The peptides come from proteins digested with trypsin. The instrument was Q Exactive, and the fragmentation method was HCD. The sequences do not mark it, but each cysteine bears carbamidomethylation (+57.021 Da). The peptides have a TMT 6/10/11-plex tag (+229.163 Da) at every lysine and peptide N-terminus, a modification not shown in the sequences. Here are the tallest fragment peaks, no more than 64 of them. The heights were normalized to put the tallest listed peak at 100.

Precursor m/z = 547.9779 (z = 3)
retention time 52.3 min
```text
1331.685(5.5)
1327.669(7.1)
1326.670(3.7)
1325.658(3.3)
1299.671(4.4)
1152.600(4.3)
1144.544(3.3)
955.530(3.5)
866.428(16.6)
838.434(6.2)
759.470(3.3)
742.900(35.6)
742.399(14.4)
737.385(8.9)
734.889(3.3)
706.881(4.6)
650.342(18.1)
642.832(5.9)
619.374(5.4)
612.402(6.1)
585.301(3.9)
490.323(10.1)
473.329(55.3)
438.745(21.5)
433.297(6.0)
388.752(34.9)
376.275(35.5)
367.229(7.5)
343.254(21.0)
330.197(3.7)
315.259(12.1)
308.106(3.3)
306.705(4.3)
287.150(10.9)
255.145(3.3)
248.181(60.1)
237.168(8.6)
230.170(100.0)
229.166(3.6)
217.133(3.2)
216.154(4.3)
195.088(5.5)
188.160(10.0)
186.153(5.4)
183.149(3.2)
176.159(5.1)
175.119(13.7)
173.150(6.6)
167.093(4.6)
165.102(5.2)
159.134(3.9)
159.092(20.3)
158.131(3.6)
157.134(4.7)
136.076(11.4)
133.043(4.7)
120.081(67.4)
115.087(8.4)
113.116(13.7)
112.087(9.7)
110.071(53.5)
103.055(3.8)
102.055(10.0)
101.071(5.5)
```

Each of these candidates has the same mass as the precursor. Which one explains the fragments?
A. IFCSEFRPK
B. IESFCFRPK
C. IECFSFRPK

Candidate A.

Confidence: near certain
Ion assignments: y1+ 376.275; y2+ 473.329; y2++ 237.168; y4++ 388.752; y7+ 1152.600; y8+ 1299.671; b1+ 343.254; b2+ 490.323; b4+ 737.385; b5+ 866.428; b7++ 585.301; y3-NH3+ 612.402; y3-NH3++ 306.705; y4-NH3+ 759.470; a1+ 315.259; a5+ 838.434; Imm-E 102.055; Imm-R-NH3 112.087; Imm-F 120.081; Imm-C(cam) 133.043; tag ion 230.170